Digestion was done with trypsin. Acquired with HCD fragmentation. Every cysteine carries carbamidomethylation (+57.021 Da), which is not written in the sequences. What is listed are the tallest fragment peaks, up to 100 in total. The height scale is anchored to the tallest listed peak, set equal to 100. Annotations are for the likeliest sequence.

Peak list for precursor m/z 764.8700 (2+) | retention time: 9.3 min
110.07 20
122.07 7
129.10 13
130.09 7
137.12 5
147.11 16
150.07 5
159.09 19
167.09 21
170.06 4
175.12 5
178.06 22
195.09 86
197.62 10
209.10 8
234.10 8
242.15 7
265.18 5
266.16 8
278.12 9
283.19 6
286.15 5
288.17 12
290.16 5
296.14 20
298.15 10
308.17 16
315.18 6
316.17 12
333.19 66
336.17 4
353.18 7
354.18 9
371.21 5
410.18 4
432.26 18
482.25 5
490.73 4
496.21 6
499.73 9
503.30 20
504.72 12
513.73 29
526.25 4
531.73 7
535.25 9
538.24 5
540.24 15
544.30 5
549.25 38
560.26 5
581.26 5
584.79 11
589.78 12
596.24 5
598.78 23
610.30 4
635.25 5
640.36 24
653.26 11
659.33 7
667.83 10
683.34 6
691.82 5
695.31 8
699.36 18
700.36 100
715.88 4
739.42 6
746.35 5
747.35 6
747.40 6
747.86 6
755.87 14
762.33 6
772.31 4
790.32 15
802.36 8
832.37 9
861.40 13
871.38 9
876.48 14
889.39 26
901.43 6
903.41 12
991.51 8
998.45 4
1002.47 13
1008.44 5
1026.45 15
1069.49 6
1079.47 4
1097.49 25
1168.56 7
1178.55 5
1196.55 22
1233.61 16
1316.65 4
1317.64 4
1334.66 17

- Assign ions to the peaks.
  m/z 147.11: y1
m/z 333.19: y2
m/z 432.26: y3
m/z 503.30: y4
m/z 640.36: y5
m/z 739.42: y6
m/z 876.48: y7
m/z 991.51: y8
m/z 1233.61: y10
m/z 1334.66: y11
m/z 667.83: y11^2
m/z 195.09: b2
m/z 296.14: b3
m/z 410.18: b4
m/z 538.24: b5
m/z 653.26: b6
m/z 790.32: b7
m/z 889.39: b8
m/z 1026.45: b9
m/z 513.73: b9^2
m/z 1097.49: b10
m/z 549.25: b10^2
m/z 1196.55: b11
m/z 598.78: b11^2
m/z 691.82: b12^2
m/z 129.10: y1-H2O
m/z 130.09: y1-NH3
m/z 315.18: y2-H2O
m/z 316.17: y2-NH3
m/z 1316.65: y11-H2O
m/z 1317.64: y11-NH3
m/z 278.12: b3-H2O
m/z 635.25: b6-H2O
m/z 772.31: b7-H2O
m/z 871.38: b8-H2O
m/z 1008.44: b9-H2O
m/z 504.72: b9-H2O^2
m/z 1079.47: b10-H2O
m/z 540.24: b10-H2O^2
m/z 1178.55: b11-H2O
m/z 589.78: b11-H2O^2
m/z 167.09: a2
m/z 762.33: a7
m/z 861.40: a8
m/z 998.45: a9
m/z 1069.49: a10
m/z 1168.56: a11
m/z 755.87: precursor-H2O^2
m/z 209.10: internal HA
m/z 286.15: internal VW
m/z 308.17: internal VHA
m/z 110.07: H immonium
m/z 159.09: W immonium

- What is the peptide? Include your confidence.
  {"GHTNQDHVHAVWK": "90%"}

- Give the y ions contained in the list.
  y1, y2, y3, y4, y5, y6, y7, y8, y10 and y11.

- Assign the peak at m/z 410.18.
  The peak at m/z 410.18 belongs to b4, i.e. the first 4 residues (GHTN), charge 1+.